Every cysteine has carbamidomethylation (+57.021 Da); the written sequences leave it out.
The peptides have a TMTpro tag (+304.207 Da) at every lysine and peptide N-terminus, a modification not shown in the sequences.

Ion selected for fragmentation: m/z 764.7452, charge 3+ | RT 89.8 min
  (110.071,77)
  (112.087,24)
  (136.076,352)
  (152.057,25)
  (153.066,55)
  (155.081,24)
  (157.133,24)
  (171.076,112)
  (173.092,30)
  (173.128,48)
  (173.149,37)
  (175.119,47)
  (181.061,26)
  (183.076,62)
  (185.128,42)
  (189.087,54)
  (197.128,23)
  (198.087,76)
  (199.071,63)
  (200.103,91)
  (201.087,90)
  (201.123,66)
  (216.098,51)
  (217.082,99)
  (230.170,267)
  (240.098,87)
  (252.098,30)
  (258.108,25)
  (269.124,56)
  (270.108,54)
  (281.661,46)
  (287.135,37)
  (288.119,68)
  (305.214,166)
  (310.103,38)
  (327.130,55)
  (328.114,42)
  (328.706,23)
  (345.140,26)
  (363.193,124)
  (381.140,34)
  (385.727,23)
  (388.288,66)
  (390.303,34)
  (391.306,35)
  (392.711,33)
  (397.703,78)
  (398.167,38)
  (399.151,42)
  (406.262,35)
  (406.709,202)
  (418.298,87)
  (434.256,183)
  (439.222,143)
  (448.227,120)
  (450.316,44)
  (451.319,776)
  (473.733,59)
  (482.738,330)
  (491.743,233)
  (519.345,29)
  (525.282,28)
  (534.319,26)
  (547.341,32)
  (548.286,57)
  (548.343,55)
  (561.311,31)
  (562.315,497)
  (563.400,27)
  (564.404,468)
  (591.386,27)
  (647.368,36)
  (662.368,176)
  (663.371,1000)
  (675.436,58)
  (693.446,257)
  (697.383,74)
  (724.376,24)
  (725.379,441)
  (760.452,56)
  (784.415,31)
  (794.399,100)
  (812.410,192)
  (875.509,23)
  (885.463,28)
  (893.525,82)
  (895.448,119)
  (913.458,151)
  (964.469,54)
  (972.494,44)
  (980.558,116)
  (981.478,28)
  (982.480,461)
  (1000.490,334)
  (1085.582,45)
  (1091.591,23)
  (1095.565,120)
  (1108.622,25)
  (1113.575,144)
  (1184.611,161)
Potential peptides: {"EQYSTSLAQSEAELK": 0.99}
Modified residues: only the fixed ones
Chemical formula: C87[13C]14H164N20[15N]4O35
Theoretical neutral mass: 2291.2142 Da
Intensity explained: 61%
Stretches of unproven order: E11-A12
Fragment ions:
136.08: imm(Y)
157.13: int(LA-28)
171.08: int(ST-18)
173.09: int(EA-28)
173.13: int(SL-28)
183.08: int(EA-18)
185.13: int(LA)
189.09: int(ST)
198.09: int(QS-18)
199.07: int(SE-18)
200.10: int(AQ)
201.09: int(EA)
201.12: int(SL)
216.10: int(QS)
217.08: int(SE)
269.12: int(AQS-18)
270.11: int(SEA-18)
287.14: int(AQS)
288.12: int(SEA)
305.21: tag ion
327.13: int(QSE-18)
345.14: int(QSE)
406.26: a1
434.26: b1
451.32: y1
534.32: a2
562.32: b2
564.40: y2
675.44: y3-18
693.45: y3
697.38: a3
725.38: b3
784.42: a4
794.40: b4-18
812.41: b4
875.51: y5-18
885.46: a5
893.53: y5
895.45: b5-18
913.46: b5
972.49: a6
980.56: y6
982.48: b6-18
1000.49: b6
1085.58: a7
1091.59: y7-17
1095.57: b7-18
1108.62: y7
1113.58: b7
1184.61: b8

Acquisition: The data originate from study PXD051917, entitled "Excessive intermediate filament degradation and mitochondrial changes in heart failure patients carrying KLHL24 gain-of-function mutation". Source organism: Homo sapiens. Peptides were generated by digestion with trypsin. Fragmentation: HCD; instrument: Orbitrap Exploris 480.